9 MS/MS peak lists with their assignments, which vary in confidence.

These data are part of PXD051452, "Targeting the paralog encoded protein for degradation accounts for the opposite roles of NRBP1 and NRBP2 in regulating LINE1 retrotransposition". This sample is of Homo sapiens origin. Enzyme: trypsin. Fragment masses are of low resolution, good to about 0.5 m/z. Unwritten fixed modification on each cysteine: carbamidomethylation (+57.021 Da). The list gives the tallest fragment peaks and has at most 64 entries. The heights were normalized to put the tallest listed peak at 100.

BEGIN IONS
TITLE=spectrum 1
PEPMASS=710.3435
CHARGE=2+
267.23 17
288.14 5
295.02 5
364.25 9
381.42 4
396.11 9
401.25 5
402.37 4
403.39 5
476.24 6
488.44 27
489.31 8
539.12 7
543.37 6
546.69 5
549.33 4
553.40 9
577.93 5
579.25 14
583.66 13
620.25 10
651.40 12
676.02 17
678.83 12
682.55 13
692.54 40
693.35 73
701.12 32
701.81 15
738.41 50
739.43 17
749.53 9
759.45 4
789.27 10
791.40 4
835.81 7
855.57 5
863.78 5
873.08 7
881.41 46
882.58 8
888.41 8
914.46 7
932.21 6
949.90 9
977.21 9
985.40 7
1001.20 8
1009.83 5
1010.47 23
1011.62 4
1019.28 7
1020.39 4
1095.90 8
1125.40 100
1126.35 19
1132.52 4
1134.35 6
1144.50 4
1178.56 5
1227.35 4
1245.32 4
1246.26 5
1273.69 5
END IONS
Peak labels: 1125.40 -> y9 | 738.41 -> y6 | 881.41 -> y7 | 701.12 -> precursor-H2O^2+ | 488.44 -> y4 | 1010.47 -> y8 | 1126.35 -> y9 isotope | 739.43 -> y6 isotope | 267.23 -> a2 | 651.40 -> y5 | 489.31 -> y4 isotope | 882.58 -> y7 isotope | 1019.28 -> b8 | 539.12 -> b4 | 914.46 -> b7-H2O | 932.21 -> b7 | 295.02 -> b2 | 288.14 -> y2 | 401.25 -> y3 | 1011.62 -> y8 isotope | 1020.39 -> b8 isotope | 1132.52 -> b9
Shortlist:
1. FFDEE(me)SYSLLR (confidence 90%)
Organism: Homo sapiens

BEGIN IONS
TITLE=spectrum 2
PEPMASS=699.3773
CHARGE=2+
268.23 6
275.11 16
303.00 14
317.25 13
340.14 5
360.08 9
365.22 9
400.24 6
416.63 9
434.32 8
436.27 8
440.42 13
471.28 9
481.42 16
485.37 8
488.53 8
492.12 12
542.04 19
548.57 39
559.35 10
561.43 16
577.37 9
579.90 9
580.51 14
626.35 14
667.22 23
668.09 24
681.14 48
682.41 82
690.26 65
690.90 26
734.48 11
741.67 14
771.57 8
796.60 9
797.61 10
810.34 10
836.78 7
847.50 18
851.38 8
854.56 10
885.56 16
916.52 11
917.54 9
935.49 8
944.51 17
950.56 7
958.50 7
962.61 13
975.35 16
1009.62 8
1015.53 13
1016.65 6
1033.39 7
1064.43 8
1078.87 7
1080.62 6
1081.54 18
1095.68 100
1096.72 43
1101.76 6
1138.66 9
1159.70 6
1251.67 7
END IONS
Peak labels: 1095.68 -> y10 | 690.26 -> precursor-H2O^2+ | 1096.72 -> y10 isotope | 548.57 -> y10^2+ | 1081.54 -> b9 | 885.56 -> y8 | 275.11 -> a2 | 303.00 -> b2 | 317.25 -> y3 | 854.56 -> b7 | 771.57 -> y7 | 1064.43 -> b9-NH3 | 1251.67 -> b11 | 400.24 -> b3
Shortlist:
1. (+26)-M(ox)EPLNNLQVAVK (confidence 90%)

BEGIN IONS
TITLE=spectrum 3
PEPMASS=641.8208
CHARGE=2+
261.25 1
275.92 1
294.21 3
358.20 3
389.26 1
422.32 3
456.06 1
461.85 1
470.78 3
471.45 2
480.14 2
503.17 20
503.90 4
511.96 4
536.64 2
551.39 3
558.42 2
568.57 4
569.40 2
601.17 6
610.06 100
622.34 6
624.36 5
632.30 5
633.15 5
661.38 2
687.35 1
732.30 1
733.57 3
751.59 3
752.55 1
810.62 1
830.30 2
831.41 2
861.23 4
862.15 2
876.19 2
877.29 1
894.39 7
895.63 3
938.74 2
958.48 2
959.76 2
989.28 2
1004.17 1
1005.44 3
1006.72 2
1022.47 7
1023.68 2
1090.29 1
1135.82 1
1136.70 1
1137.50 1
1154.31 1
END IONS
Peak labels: 503.17 -> y8-H2O^2+ or y8-NH3^2+ | 894.39 -> y7 | 1022.47 -> y8 | 622.34 -> y5 | 511.96 -> y8^2+ | 1005.44 -> y8-NH3 | 751.59 -> y6 | 422.32 -> y3 | 294.21 -> y2 | 551.39 -> y4 | 752.55 -> y6 isotope
Shortlist:
1. FLQE(me)EAEKM(ox)K (confidence 80%)
2. FLQEE(me)AEKM(ox)K (confidence 10%)
These differ only in where the modification sits.
Organism: Homo sapiens

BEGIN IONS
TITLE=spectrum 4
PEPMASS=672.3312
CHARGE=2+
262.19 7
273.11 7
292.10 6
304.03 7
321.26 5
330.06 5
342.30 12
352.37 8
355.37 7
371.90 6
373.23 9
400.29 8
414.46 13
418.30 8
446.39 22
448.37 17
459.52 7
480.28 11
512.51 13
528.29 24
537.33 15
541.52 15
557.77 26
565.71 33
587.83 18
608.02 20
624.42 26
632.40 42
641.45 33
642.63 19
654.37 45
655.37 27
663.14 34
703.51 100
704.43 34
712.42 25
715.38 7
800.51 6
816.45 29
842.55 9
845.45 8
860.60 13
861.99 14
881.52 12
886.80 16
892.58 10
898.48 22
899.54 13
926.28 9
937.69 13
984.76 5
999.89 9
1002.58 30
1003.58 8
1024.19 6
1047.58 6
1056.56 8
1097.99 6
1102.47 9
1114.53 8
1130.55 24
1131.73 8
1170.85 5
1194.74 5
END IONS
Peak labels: 703.51 -> y6 | 632.40 -> y5 | 663.14 -> precursor-H2O^2+ | 704.43 -> y6 isotope | 565.71 -> y10^2+ | 641.45 -> b6 | 1002.58 -> y9 | 816.45 -> y7 | 624.42 -> b6-NH3 | 712.42 -> b7 | 1130.55 -> y10 | 528.29 -> b5 | 446.39 -> y3 | 898.48 -> b9 | 899.54 -> b9 isotope | 342.30 -> b3 | 881.52 -> b9-NH3 | 1131.73 -> y10 isotope | 1003.58 -> y9 isotope | 352.37 -> y6^2+
Shortlist:
1. NVQDAIADAE(me)QR (confidence 85%)
2. another sequence or form (confidence 15%)
Organism: Homo sapiens

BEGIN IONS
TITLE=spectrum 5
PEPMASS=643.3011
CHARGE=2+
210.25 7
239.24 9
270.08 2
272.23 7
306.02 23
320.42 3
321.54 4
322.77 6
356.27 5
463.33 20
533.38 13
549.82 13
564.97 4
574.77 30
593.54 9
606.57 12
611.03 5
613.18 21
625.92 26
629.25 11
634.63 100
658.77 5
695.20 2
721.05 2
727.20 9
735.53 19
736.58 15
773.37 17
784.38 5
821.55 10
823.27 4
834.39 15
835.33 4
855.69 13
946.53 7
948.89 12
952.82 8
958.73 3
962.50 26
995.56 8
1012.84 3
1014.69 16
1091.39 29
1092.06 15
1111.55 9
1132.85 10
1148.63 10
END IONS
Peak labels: 634.63 -> precursor-H2O^2+ | 574.77 -> y9^2+ | 1091.39 -> y8 | 962.50 -> y7 | 306.02 -> b3-H2O | 463.33 -> y3 | 735.53 -> y5 | 834.39 -> y6 | 533.38 -> b5-H2O | 606.57 -> y4 | 1148.63 -> y9 | 1111.55 -> b9 | 835.33 -> y6 isotope | 823.27 -> b7
Shortlist:
1. HGEKVEE(me)CQR (confidence 70%)
2. HGEKVE(me)ECQR (confidence 15%)
These differ only in where the modification sits.
Organism: Homo sapiens

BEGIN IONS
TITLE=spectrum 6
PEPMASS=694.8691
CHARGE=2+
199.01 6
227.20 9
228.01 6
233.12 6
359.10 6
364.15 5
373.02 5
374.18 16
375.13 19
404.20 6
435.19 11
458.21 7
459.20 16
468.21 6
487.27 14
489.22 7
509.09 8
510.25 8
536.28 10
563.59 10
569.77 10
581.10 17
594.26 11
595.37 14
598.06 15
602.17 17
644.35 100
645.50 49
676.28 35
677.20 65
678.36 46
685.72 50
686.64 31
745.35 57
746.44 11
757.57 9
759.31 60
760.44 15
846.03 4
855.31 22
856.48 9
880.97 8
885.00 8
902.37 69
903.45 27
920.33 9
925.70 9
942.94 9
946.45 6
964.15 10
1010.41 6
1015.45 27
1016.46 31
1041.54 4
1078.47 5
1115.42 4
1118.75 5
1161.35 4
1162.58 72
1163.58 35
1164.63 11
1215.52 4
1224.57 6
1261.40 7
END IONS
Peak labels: 644.35 -> y6 | 1162.58 -> y10 | 902.37 -> y8 | 759.31 -> y7 | 745.35 -> b6 | 685.72 -> precursor-H2O^2+ | 645.50 -> y6 isotope | 1163.58 -> y10 isotope | 1015.45 -> y9 | 903.45 -> y8 isotope | 602.17 -> a5 | 374.18 -> b3 | 459.20 -> a4 | 760.44 -> y7 isotope | 487.27 -> b4 | 746.44 -> b6 isotope | 227.20 -> b2 | 199.01 -> a2 | 1224.57 -> b11-H2O | 1010.41 -> b9-H2O
Shortlist:
1. PEFLE(me)DPSVLTK (confidence 40%)
2. another sequence or form (confidence 60%)

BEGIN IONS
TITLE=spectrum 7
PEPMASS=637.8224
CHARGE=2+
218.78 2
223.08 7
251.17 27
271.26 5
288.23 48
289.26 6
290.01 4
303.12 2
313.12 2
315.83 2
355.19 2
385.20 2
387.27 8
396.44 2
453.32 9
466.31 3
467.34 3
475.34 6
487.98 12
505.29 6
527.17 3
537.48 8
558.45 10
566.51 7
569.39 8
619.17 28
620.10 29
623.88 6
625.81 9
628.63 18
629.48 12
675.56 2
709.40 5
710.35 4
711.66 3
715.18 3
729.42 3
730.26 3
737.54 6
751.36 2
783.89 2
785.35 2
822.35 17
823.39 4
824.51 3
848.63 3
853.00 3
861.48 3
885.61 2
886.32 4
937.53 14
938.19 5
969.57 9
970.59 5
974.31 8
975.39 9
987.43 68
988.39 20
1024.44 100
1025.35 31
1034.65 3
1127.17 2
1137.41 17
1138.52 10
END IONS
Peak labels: 1024.44 -> y8 | 987.43 -> b8 | 288.23 -> y2 | 1025.35 -> y8 isotope | 251.17 -> b2 | 988.39 -> b8 isotope | 628.63 -> precursor-H2O^2+ | 1137.41 -> y9 | 822.35 -> y6 | 937.53 -> y7 | 1138.52 -> y9 isotope | 453.32 -> b4 | 969.57 -> b8-H2O | 569.39 -> y9^2+ | 566.51 -> b5 | 223.08 -> a2 | 709.40 -> y5 | 271.26 -> y2-NH3 | 970.59 -> b8-H2O isotope | 823.39 -> y6 isotope | 729.42 -> b6
Shortlist:
1. HISDLYE(me)DLR (confidence 80%)
2. HISDLYED(me)LR (confidence 10%)
These differ only in where the modification sits.
Organism: Homo sapiens

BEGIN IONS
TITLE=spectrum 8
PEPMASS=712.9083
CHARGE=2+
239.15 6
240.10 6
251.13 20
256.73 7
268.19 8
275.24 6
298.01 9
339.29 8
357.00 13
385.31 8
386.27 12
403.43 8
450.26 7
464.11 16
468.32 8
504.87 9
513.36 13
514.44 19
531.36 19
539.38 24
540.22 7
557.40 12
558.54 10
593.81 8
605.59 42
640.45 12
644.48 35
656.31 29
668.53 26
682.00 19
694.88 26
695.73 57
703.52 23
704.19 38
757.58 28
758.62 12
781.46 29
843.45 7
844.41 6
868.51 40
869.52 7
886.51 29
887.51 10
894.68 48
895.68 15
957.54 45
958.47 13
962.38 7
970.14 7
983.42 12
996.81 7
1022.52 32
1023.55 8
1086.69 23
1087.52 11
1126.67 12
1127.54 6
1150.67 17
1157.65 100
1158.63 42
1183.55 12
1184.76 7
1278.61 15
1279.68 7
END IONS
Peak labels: 1157.65 -> y10 | 894.68 -> b8 | 957.54 -> y8 | 1158.63 -> y10 isotope | 704.19 -> precursor-H2O^2+ | 644.48 -> y5 | 1022.52 -> b9 | 781.46 -> b7 | 886.51 -> y7 | 757.58 -> y6 | 668.53 -> b6 | 539.38 -> b5 | 1086.69 -> y9 | 251.13 -> b2-NH3 | 531.36 -> y4 | 1150.67 -> b10 | 895.68 -> b8 isotope | 1278.61 -> b11 | 513.36 -> y4-H2O | 958.47 -> y8 isotope | 758.62 -> y6 isotope | 386.27 -> y3-NH3 | 1087.52 -> y9 isotope | 887.51 -> y7 isotope | 339.29 -> b3 | 468.32 -> b4 | 268.19 -> b2 | 1023.55 -> b9 isotope | 403.43 -> y3 | 385.31 -> y3-H2O | 540.22 -> b5 isotope | 450.26 -> b4-H2O | 1279.68 -> b11 isotope | 240.10 -> a2 | 275.24 -> y2
Shortlist:
1. (+26)-LKAEAELLQQQK (confidence 70%)
2. another sequence or form (confidence 30%)

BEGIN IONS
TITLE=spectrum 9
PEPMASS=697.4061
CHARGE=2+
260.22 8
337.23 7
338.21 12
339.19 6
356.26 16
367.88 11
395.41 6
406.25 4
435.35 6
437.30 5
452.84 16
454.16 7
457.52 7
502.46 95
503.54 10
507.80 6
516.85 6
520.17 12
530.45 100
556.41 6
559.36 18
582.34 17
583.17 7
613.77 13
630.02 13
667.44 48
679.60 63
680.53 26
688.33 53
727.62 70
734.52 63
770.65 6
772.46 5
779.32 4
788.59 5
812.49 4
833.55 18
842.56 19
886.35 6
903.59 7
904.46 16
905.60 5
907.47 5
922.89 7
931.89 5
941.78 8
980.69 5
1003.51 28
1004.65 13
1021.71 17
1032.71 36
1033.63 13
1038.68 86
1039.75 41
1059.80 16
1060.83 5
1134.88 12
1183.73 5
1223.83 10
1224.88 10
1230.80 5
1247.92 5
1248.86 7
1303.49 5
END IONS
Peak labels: 1038.68 -> y10 | 727.62 -> y7 | 688.33 -> precursor-H2O^2+ | 667.44 -> b6 | 1039.75 -> y10 isotope | 1003.51 -> b10-H2O | 842.56 -> y8 | 559.36 -> y5 | 1021.71 -> b10 or y10-NH3 | 356.26 -> b3 | 904.46 -> b9-H2O | 1134.88 -> b11 | 520.17 -> y10^2+ | 338.21 -> b3-H2O | 1223.83 -> y12 | 260.22 -> y2 | 941.78 -> y9 | 435.35 -> b4-H2O | 1230.80 -> b12-NH3 | 1247.92 -> b12
Shortlist:
1. (ac)-KGQPVDPASVLLK (confidence 75%)
2. K(ac)GQPVDPASVLLK (confidence 15%)
3. another sequence or form (confidence 10%)
These differ only in where the modification sits.
Organism: Homo sapiens